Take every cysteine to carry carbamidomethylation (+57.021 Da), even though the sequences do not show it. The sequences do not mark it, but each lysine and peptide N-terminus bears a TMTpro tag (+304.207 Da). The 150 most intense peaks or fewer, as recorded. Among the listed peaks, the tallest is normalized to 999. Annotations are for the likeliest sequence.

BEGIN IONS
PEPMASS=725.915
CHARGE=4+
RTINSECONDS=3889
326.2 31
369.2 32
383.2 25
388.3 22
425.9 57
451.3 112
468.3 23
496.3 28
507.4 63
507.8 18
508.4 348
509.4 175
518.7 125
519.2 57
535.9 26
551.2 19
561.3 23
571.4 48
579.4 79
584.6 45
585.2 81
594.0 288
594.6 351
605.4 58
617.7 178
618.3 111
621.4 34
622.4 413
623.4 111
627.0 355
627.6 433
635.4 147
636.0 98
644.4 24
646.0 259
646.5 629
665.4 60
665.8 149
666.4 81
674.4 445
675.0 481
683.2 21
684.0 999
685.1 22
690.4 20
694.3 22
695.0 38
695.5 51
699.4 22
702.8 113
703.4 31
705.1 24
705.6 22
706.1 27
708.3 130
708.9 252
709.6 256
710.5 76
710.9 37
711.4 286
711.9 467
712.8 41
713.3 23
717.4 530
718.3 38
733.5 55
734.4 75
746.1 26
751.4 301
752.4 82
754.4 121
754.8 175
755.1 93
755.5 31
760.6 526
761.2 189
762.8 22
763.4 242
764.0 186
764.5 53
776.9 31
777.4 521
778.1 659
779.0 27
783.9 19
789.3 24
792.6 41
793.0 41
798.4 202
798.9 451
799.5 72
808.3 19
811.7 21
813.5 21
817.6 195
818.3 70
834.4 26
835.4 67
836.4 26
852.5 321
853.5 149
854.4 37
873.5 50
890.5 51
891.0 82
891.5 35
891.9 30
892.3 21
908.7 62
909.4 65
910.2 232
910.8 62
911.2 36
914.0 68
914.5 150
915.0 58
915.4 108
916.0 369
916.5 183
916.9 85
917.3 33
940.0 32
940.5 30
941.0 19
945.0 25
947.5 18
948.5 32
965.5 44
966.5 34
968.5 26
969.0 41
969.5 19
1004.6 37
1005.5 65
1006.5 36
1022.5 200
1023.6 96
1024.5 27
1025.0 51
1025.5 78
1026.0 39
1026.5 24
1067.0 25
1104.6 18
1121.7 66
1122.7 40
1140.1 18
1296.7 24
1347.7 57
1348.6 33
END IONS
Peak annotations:
m/z 684.0: b13 3+
m/z 717.4: b14 3+
m/z 760.6: b15 3+
m/z 777.4: b8 2+
m/z 798.9: b16 3+
m/z 674.4: y10 2+
m/z 622.4: y3
m/z 916.0: y14 2+
m/z 508.4: y2
m/z 852.5: y5
m/z 751.4: y4
m/z 709.6: a1
m/z 708.9: b7 2+
m/z 1022.5: y7
m/z 853.5: y5 isotope
m/z 635.4: b6 2+
m/z 451.3: y1
m/z 623.4: y3 isotope
m/z 1023.6: y7 isotope
m/z 752.4: y4 isotope
m/z 891.0: b10 2+
m/z 1121.7: y8
m/z 1347.7: y10
m/z 965.5: y6
m/z 1122.7: y8 isotope
m/z 966.5: y6 isotope
m/z 1348.6: y10 isotope
Peptide: KLYGAQFHPEVGLTENGK (almost certain)
Bond coverage: 12 of 17 | Protein match: GMP synthase [glutamine-hydrolyzing] (GMPS, P49915) | Location: 183-200 | Species: Homo sapiens | Neutral mass: 2899.631 Da | Order taken from the database: K1-G4, A5-Q6, P9-E10

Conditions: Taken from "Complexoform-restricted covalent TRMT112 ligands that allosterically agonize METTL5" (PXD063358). Sample from Homo sapiens. The sample: strain: Ramos; material: cells; extract: streptavidin enrichment of probe-labelled proteins (protein-directed ABPP); method: TMT multiplex, MS3, Orbitrap; multiplexed conditions: DMSO or competitors FWG-1A, FWG-1B, FWG-2A, FWG-2B (50 µM, 3 h) followed by alkyne probes FWG-3A, FWG-3B, FWG-4A, FWG-4B (10 µM, 1 h); fraction: 09. Proteins were subjected to digestion with trypsin. MS2 fragmentation method: CID. The fragment scans are low resolution (about ±0.5 m/z).